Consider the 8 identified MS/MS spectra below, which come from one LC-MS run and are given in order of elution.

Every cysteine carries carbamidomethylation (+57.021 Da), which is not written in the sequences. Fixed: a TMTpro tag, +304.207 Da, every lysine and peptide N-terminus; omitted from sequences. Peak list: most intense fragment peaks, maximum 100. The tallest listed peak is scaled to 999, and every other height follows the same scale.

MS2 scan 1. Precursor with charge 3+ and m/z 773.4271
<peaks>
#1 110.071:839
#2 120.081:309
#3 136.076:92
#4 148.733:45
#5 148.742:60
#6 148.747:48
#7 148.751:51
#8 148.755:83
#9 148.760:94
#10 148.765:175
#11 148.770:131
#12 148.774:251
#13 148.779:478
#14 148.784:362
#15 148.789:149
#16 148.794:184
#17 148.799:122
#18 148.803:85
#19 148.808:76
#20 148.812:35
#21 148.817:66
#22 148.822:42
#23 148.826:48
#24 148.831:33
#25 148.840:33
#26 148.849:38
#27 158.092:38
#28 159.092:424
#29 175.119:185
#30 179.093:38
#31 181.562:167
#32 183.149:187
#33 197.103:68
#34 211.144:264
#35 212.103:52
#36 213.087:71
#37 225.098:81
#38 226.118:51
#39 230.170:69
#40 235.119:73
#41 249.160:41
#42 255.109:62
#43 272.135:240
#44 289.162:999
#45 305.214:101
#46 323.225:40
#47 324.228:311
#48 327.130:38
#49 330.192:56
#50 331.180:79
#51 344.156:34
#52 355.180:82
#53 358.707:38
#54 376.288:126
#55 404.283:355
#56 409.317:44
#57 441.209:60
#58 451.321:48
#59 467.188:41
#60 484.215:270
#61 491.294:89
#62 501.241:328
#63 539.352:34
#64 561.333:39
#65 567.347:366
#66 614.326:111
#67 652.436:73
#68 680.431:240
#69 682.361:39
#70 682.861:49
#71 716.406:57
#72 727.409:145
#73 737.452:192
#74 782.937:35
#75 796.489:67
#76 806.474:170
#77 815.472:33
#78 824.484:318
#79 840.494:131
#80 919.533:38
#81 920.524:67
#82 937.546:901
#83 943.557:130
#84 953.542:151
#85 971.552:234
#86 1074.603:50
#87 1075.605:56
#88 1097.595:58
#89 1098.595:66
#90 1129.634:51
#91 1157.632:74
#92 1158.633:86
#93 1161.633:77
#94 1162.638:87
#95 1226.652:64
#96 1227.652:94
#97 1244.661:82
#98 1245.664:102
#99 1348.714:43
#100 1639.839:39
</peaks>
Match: VYIGSFWSHPLLIPDNR
Reliability: 99%
Observed mass: 2317.259 Da
Peak labels:
| m/z | ion |
|---|---|
| 110.071 | Imm-H |
| 120.081 | Imm-F |
| 136.076 | Imm-Y |
| 158.092 | y1-17 |
| 159.092 | Imm-W |
| 175.119 | y1 |
| 183.149 | PL-28 internal |
| 197.103 | SH-28 internal |
| 211.144 | PL internal |
| 213.087 | PD internal |
| 225.098 | SH internal |
| 235.119 | HP internal |
| 272.135 | y2-17 |
| 289.162 | y2 |
| 305.214 | whole tag |
| 324.228 | PLL internal |
| 327.130 | PDN internal |
| 376.288 | a1 |
| 404.283 | b1 |
| 484.215 | y4-17 |
| 501.241 | y4 |
| 539.352 | a2 |
| 567.347 | b2 |
| 614.326 | y5 |
| 652.436 | a3 |
| 680.431 | b3 |
| 682.361 | b9-18^2 |
| 682.861 | b9-18^2 isotope |
| 727.409 | y6 |
| 737.452 | b4 |
| 796.489 | a5 |
| 806.474 | b5-18 |
| 824.484 | b5 |
| 840.494 | y7 |
| 919.533 | y8-18 |
| 920.524 | y8-17 |
| 937.546 | y8 |
| 943.557 | a6 |
| 953.542 | b6-18 |
| 971.552 | b6 |
| 1074.603 | y9 |
| 1075.605 | y9 isotope |
| 1129.634 | a7 |
| 1157.632 | b7 |
| 1158.633 | b7 isotope |
| 1161.633 | y10 |
| 1162.638 | y10 isotope |
| 1226.652 | b8-18 |
| 1227.652 | b8-18 isotope |
| 1244.661 | b8 |
| 1245.664 | b8 isotope |

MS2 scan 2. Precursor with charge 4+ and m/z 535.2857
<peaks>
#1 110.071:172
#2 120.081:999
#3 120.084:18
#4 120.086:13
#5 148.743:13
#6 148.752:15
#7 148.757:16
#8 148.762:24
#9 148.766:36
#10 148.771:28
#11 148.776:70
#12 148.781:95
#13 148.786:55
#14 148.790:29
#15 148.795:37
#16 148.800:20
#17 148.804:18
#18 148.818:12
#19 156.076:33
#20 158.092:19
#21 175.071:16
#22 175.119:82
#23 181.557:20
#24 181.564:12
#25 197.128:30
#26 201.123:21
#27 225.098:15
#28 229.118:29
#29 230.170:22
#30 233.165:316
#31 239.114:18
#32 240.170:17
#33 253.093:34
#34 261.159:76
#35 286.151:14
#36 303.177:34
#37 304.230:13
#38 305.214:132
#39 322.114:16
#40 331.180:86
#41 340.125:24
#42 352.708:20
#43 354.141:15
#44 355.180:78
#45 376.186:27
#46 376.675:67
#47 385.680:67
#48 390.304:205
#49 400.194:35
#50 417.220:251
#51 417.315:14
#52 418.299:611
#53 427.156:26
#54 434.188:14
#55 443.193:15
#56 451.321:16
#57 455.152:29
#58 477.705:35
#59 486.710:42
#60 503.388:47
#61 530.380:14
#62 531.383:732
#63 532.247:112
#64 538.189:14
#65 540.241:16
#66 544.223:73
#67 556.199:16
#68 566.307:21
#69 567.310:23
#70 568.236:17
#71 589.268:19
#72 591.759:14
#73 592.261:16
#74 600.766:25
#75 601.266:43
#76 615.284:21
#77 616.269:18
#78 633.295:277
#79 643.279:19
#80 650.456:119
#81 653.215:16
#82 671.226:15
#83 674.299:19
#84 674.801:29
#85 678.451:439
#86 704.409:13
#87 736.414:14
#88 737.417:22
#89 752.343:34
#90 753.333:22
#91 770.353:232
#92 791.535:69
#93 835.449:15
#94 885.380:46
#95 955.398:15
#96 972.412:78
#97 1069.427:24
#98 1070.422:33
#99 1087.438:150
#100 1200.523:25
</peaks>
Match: ILFIFIDSDHTDNQR
Reliability: 99%
Protein: Protein disulfide-isomerase (P4HB, P07237) | Residues: 286-300 | Protein's organism: Homo sapiens | Observed mass: 2137.114 Da
Peak labels:
| m/z | ion |
|---|---|
| 110.071 | Imm-H |
| 120.081 | Imm-F |
| 158.092 | y1-17 |
| 175.119 | y1 |
| 201.123 | ID-28 internal |
| 225.098 | DH-28 internal |
| 229.118 | ID internal |
| 233.165 | LF-28 internal |
| 239.114 | HT internal |
| 253.093 | DH internal |
| 261.159 | LF internal |
| 286.151 | y2-17 |
| 303.177 | y2 |
| 305.214 | whole tag |
| 322.114 | SDH-18 internal |
| 340.125 | SDH internal |
| 354.141 | DHT internal |
| 376.186 | FID internal |
| 376.675 | y6-18^2 |
| 385.680 | y6^2 |
| 390.304 | a1 |
| 400.194 | y3-17 |
| 417.220 | y3 |
| 418.299 | b1 |
| 434.188 | y7-18^2 |
| 443.193 | y7^2 |
| 455.152 | DSDH internal |
| 477.705 | y8-18^2 |
| 486.710 | y8^2 |
| 503.388 | a2 |
| 531.383 | b2 |
| 532.247 | y4 |
| 544.223 | y9^2 |
| 591.759 | y10-18^2 |
| 592.261 | y10-18^2 isotope |
| 600.766 | y10^2 |
| 615.284 | y5-18 |
| 616.269 | y5-17 |
| 633.295 | y5 |
| 650.456 | a3 |
| 674.299 | y11^2 |
| 674.801 | y11^2 isotope |
| 678.451 | b3 |
| 752.343 | y6-18 |
| 753.333 | y6-17 |
| 770.353 | y6 |
| 791.535 | b4 |
| 885.380 | y7 |
| 972.412 | y8 |
| 1069.427 | y9-18 |
| 1087.438 | y9 |
| 1200.523 | y10 |

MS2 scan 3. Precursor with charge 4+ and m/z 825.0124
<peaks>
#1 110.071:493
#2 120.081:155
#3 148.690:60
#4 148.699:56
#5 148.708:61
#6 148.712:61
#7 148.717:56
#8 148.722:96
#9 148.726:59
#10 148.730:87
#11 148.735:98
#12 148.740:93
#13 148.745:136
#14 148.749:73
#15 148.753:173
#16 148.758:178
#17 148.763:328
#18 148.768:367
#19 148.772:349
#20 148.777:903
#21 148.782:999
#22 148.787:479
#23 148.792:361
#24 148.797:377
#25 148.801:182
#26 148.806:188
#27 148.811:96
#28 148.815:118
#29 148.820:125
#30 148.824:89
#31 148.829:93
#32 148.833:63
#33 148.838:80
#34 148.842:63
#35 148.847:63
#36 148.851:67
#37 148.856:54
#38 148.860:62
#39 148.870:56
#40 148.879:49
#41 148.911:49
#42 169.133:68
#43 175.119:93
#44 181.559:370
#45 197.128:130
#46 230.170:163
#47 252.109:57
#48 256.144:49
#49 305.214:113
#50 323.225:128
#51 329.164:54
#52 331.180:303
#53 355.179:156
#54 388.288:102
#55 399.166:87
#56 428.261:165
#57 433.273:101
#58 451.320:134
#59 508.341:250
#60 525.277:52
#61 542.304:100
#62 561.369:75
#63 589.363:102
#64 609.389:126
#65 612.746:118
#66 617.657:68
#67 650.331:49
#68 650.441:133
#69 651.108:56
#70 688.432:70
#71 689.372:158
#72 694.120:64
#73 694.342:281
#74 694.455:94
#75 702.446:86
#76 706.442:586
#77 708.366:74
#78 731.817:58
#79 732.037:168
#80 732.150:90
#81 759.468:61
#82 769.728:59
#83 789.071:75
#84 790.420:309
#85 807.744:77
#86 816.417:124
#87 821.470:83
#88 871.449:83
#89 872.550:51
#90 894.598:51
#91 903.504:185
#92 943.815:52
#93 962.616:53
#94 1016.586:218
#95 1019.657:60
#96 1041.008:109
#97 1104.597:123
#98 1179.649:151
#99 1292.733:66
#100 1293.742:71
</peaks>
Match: QGVLGIKVKIMLPWDPTGK
Reliability: 99%
Protein: Small ribosomal subunit protein uS3 (RPS3, P23396) | Residues: 179-197 | Protein's organism: Homo sapiens | Observed mass: 3296.020 Da
Peak labels:
| m/z | ion |
|---|---|
| 305.214 | whole tag |
| 433.273 | b1 |
| 451.320 | y1 |
| 508.341 | y2 |
| 561.369 | a3 |
| 589.363 | b3 |
| 609.389 | y3 |
| 612.746 | b9^3 |
| 650.441 | b10^3 |
| 688.432 | y4-18 |
| 694.120 | b11^3 |
| 694.455 | b11^3 isotope |
| 702.446 | b4 |
| 706.442 | y4 |
| 731.817 | b12^3 |
| 732.150 | b12^3 isotope |
| 759.468 | b5 |
| 821.470 | y5 |
| 872.550 | b6 |
| 1104.597 | y7 |

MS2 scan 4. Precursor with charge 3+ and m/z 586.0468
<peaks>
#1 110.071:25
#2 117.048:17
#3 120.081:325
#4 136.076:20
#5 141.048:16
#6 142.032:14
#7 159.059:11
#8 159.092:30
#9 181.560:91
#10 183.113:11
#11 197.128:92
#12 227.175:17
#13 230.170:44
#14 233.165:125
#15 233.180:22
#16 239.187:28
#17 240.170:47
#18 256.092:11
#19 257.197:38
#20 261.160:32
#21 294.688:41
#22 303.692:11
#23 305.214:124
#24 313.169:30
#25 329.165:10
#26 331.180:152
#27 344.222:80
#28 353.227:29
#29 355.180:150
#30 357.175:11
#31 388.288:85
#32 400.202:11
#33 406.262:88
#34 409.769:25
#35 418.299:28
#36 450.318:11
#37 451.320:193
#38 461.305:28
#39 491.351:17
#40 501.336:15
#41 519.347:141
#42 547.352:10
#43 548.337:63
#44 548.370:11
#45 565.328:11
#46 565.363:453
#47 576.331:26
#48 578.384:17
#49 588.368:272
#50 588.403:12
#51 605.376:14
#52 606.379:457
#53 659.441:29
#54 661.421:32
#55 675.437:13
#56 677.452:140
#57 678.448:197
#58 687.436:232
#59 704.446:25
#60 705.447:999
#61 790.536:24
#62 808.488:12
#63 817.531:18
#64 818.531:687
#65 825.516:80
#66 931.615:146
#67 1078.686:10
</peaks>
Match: TISVILFLNK
Reliability: 99%
Protein: Guanine nucleotide-binding protein G(s) subunit alpha isoforms short (GNAS, P63092) | Residues: 284-293 | Protein's organism: Homo sapiens | Observed mass: 1755.119 Da
Peak labels:
| m/z | ion |
|---|---|
| 120.081 | Imm-F |
| 227.175 | IL internal |
| 233.165 | LF-28 internal |
| 261.160 | LF internal |
| 305.214 | whole tag |
| 406.262 | b1 |
| 451.320 | y1 |
| 491.351 | a2 |
| 501.336 | b2-18 |
| 519.347 | b2 |
| 547.352 | y2-18 |
| 548.337 | y2-17 |
| 565.363 | y2 |
| 578.384 | a3 |
| 588.368 | b3-18 |
| 606.379 | b3 |
| 661.421 | y3-17 |
| 677.452 | a4 |
| 678.448 | y3 |
| 687.436 | b4-18 |
| 705.447 | b4 |
| 790.536 | a5 |
| 808.488 | y4-17 |
| 818.531 | b5 |
| 825.516 | y4 |
| 931.615 | b6 |
| 1078.686 | b7 |

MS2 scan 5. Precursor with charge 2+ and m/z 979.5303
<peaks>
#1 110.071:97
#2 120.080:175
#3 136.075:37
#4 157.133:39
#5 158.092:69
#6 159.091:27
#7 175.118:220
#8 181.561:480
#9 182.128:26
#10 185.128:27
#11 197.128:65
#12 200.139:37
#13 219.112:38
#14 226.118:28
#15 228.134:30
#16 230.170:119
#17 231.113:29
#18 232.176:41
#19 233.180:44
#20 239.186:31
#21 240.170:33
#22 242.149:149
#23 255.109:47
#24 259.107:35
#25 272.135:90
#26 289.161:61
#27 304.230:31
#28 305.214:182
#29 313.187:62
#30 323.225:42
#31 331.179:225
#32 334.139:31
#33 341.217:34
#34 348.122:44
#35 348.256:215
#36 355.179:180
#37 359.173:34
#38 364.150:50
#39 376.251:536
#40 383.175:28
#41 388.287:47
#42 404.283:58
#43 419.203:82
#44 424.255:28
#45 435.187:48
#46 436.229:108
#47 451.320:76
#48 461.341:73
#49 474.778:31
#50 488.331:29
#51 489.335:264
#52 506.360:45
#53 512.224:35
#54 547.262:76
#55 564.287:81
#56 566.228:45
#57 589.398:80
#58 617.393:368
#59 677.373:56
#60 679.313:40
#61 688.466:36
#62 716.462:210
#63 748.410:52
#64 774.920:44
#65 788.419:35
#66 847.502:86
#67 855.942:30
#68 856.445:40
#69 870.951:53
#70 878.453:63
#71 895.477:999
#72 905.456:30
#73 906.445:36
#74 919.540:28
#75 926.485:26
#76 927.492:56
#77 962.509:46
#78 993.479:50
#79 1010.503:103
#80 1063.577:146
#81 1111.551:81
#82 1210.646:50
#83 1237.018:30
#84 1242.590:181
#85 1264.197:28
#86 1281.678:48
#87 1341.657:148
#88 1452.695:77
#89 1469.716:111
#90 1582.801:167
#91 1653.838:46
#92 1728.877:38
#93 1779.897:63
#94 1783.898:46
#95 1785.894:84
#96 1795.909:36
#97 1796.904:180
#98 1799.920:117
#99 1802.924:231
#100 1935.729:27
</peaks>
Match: ALQVMTDFAIQFNR
Reliability: 99%
Protein: AP-1 complex subunit beta-1 (AP1B1, Q10567) | Residues: 755-768 | Protein's organism: Homo sapiens | Observed mass: 1957.046 Da
Peak labels:
| m/z | ion |
|---|---|
| 120.080 | Imm-F |
| 157.133 | AI-28 internal |
| 158.092 | y1-17 |
| 175.118 | y1 |
| 185.128 | AI internal |
| 200.139 | QV-28 internal |
| 219.112 | FA internal |
| 228.134 | QV internal |
| 242.149 | LQ internal |
| 272.135 | y2-17 |
| 289.161 | y2 |
| 305.214 | whole tag |
| 313.187 | AIQ internal |
| 334.139 | DFA internal |
| 341.217 | LQV internal |
| 348.122 | MTD internal |
| 348.256 | a1 |
| 359.173 | QVM internal |
| 364.150 | TDF internal |
| 376.251 | b1 |
| 419.203 | y3-17 |
| 435.187 | TDFA internal |
| 436.229 | y3 |
| 461.341 | a2 |
| 489.335 | b2 |
| 547.262 | y4-17 |
| 564.287 | y4 |
| 589.398 | a3 |
| 617.393 | b3 |
| 677.373 | y5 |
| 688.466 | a4 |
| 716.462 | b4 |
| 748.410 | y6 |
| 847.502 | b5 |
| 878.453 | y7-17 |
| 895.477 | y7 |
| 993.479 | y8-17 |
| 1010.503 | y8 |
| 1063.577 | b7 |
| 1111.551 | y9 |
| 1210.646 | b8 |
| 1242.590 | y10 |
| 1281.678 | b9 |
| 1341.657 | y11 |
| 1452.695 | y12-17 |
| 1469.716 | y12 |
| 1582.801 | y13 |

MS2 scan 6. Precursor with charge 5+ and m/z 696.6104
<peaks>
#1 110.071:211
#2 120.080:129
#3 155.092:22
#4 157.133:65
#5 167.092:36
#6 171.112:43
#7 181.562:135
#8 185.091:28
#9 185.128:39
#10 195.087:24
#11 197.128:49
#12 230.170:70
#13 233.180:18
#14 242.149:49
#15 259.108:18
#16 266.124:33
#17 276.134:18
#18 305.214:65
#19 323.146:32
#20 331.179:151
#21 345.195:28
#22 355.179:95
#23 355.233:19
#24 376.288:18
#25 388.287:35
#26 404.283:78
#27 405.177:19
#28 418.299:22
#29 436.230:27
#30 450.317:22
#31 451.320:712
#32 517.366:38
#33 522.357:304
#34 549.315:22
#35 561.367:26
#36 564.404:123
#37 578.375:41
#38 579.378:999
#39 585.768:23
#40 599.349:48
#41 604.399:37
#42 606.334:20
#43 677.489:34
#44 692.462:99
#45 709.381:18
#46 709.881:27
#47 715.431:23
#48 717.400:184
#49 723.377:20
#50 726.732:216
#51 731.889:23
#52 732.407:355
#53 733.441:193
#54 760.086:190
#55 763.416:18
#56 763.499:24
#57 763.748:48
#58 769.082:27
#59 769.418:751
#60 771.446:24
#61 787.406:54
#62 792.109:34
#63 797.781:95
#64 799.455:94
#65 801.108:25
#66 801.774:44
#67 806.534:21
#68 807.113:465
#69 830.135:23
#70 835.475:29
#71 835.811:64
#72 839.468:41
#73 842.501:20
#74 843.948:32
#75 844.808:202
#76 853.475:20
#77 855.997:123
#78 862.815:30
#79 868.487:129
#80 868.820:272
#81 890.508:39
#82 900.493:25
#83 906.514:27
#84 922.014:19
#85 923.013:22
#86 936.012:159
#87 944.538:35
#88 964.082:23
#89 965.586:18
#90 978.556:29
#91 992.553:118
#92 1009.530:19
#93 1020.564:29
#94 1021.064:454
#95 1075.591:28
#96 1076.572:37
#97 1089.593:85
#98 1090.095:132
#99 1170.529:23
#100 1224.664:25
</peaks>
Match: VLSEPNPRPVFGICLGHQLLALAIGAK
Reliability: 99%
Protein: Multifunctional protein CAD (CAD, P27708) | Residues: 239-265 | Protein's organism: Homo sapiens | Observed mass: 3478.016 Da
Peak labels:
| m/z | ion |
|---|---|
| 110.071 | Imm-H |
| 120.080 | Imm-F |
| 157.133 | LA-28 internal |
| 167.092 | GH-28 internal |
| 171.112 | GI internal |
| 185.128 | LA internal |
| 195.087 | GH internal |
| 197.128 | PV internal |
| 242.149 | QL internal |
| 266.124 | HQ internal |
| 305.214 | whole tag |
| 323.146 | GHQ internal |
| 355.233 | QLL internal |
| 376.288 | a1 |
| 404.283 | b1 |
| 436.230 | LGHQ internal |
| 451.320 | y1 |
| 517.366 | b2 |
| 522.357 | y2 |
| 561.367 | y3-18 |
| 579.378 | y3 |
| 599.349 | b8^2 |
| 604.399 | b3 |
| 692.462 | y4 |
| 715.431 | b4-18 |
| 726.732 | b17^3 |
| 733.441 | b4 |
| 763.499 | y5 |
| 769.418 | b18^3 |
| 799.455 | b12^2 |
| 807.113 | b19^3 |
| 844.808 | b20^3 |
| 855.997 | b13^2 |
| 868.487 | b21^3 |
| 868.820 | b21^3 isotope |
| 936.012 | b14^2 |
| 944.538 | b6 |
| 992.553 | b15^2 |
| 1021.064 | b16^2 |
| 1089.593 | b17^2 |
| 1090.095 | b17^2 isotope |

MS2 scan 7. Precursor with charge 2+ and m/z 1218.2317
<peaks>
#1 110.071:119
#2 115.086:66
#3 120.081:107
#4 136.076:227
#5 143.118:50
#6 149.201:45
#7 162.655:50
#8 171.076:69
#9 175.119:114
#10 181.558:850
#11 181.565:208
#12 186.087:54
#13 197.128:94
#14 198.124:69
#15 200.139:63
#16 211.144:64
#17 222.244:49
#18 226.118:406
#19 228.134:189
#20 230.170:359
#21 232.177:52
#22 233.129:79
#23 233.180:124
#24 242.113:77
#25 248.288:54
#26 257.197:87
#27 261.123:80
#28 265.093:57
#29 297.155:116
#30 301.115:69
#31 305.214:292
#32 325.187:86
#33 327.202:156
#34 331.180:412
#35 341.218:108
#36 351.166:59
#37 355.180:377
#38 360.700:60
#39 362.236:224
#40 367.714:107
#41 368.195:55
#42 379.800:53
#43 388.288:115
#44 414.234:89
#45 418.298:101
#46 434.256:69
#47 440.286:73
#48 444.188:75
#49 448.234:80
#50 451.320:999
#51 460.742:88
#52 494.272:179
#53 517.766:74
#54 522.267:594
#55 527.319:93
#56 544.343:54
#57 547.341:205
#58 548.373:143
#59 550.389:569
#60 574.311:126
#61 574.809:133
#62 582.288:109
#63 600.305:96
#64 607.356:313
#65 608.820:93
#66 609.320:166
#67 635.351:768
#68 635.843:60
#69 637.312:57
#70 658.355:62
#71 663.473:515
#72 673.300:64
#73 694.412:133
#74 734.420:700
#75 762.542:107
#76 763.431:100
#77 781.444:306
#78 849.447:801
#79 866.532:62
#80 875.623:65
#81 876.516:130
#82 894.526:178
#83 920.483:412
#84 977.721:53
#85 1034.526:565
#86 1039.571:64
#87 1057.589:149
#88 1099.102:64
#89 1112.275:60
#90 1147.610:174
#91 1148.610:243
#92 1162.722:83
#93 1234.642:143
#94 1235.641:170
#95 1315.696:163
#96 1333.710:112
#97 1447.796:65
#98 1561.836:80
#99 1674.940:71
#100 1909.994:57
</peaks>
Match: GCIVDANLSVLNLVIVK
Reliability: 99%
Protein: Small ribosomal subunit protein eS6 (RPS6, P62753) | Residues: 99-115 | Protein's organism: Homo sapiens | Observed mass: 2434.449 Da
Peak labels:
| m/z | ion |
|---|---|
| 186.087 | AN internal |
| 200.139 | NL-28 internal |
| 228.134 | NL internal |
| 301.115 | DAN internal |
| 305.214 | whole tag |
| 327.202 | VLN internal |
| 341.218 | LNL internal |
| 362.236 | b1 |
| 414.234 | NLSV internal |
| 440.286 | VLNL internal |
| 451.320 | y1 |
| 494.272 | a2 |
| 522.267 | b2 |
| 550.389 | y2 |
| 607.356 | a3 |
| 635.351 | b3 |
| 663.473 | y3 |
| 734.420 | b4 |
| 762.542 | y4 |
| 849.447 | b5 |
| 875.623 | y5 |
| 920.483 | b6 |
| 1034.526 | b7 |
| 1147.610 | b8 |
| 1148.610 | b8 isotope |
| 1234.642 | b9 |
| 1235.641 | b9 isotope |
| 1315.696 | b10-18 |
| 1333.710 | b10 |

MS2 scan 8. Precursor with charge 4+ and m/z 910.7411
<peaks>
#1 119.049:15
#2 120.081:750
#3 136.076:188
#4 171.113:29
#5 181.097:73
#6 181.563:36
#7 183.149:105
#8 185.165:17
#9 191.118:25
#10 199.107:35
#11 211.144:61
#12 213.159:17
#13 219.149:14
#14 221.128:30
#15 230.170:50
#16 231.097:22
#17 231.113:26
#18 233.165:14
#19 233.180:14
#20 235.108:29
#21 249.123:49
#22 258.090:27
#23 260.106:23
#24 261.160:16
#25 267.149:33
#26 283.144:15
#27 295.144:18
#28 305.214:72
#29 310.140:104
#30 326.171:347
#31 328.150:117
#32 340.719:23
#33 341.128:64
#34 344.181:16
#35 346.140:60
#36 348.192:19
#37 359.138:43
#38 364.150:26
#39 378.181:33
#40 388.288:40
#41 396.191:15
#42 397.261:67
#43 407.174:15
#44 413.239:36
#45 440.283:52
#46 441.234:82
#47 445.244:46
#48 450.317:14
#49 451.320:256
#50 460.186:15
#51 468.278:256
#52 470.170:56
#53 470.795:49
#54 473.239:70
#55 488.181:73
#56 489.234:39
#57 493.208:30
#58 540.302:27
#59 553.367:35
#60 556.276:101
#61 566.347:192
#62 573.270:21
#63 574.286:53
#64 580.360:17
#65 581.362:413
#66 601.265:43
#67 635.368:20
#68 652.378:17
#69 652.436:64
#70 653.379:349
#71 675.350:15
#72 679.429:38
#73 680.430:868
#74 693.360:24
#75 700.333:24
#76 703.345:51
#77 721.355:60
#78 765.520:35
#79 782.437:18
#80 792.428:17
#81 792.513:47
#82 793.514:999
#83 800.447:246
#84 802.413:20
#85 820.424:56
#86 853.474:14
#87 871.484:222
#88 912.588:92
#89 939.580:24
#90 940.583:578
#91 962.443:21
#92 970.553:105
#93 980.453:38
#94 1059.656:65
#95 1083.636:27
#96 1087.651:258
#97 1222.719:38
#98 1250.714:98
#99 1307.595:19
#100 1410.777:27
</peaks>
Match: YLVLFFYPLDFTFVCPTEIVAFSDK
Reliability: 99%
Protein: Thioredoxin-dependent peroxide reductase, mitochondrial (PRDX3, P30048) | Residues: 94-118 | Protein's organism: Homo sapiens | Observed mass: 3638.935 Da
Peak labels:
| m/z | ion |
|---|---|
| 120.081 | Imm-F |
| 136.076 | Imm-Y |
| 171.113 | VA internal |
| 181.097 | PT-18 internal |
| 183.149 | PL-28 internal |
| 185.165 | LV-28 internal |
| 199.107 | PT internal |
| 211.144 | PL internal |
| 213.159 | LV internal |
| 221.128 | FT-28 internal |
| 231.097 | TE internal |
| 231.113 | FT-18 internal |
| 233.165 | LF-28 internal |
| 235.108 | FS internal |
| 249.123 | FT internal |
| 258.090 | CP internal |
| 260.106 | VC internal |
| 261.160 | LF internal |
| 267.149 | FF-28 internal |
| 295.144 | FF internal |
| 305.214 | whole tag |
| 310.140 | PTE-18 internal |
| 326.171 | PLD internal |
| 328.150 | PTE internal |
| 341.128 | CPT-18 internal |
| 344.181 | TEI internal |
| 346.140 | DFT-18 internal |
| 348.192 | TFV internal |
| 359.138 | CPT internal |
| 364.150 | DFT internal |
| 378.181 | FTF-18 internal |
| 396.191 | FTF internal |
| 407.174 | FVC internal |
| 413.239 | EIVA internal |
| 440.283 | a1 |
| 441.234 | PTEI internal |
| 451.320 | y1 |
| 468.278 | b1 |
| 473.239 | PLDF internal |
| 488.181 | CPTE internal |
| 489.234 | YPLD internal |
| 540.302 | PTEIV internal |
| 553.367 | a2 |
| 566.347 | y2 |
| 574.286 | PLDFT internal |
| 581.362 | b2 |
| 635.368 | y3-18 |
| 652.436 | a3 |
| 653.379 | y3 |
| 680.430 | b3 |
| 721.355 | PLDFTF internal |
| 765.520 | a4 |
| 782.437 | y4-18 |
| 793.514 | b4 |
| 800.447 | y4 |
| 853.474 | y5-18 |
| 871.484 | y5 |
| 912.588 | a5 |
| 940.583 | b5 |
| 970.553 | y6 |
| 1059.656 | a6 |
| 1083.636 | y7 |
| 1087.651 | b6 |
| 1222.719 | a7 |
| 1250.714 | b7 |
| 1410.777 | y10 |

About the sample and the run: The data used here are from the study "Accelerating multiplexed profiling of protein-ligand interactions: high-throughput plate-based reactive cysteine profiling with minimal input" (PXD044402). Species of origin: Homo sapiens. The study develops a plate-based, low-input, 18-plex TMT reactive cysteine profiling platform and uses it to screen electrophile libraries and covalent drugs for cysteine engagement in native human cell proteomes. Compound-treated lysates are labelled with a desthiobiotin iodoacetamide probe, multiplexed with TMT, enriched on streptavidin and analysed by LC-MS/MS. Recorded for this sample: strain: HEK293T; material: cell lysate; extract: DBIA-labelled cysteine peptides, streptavidin enrichment. Protein cleavage by trypsin. Precursors were fragmented using HCD; instrument: Orbitrap Eclipse.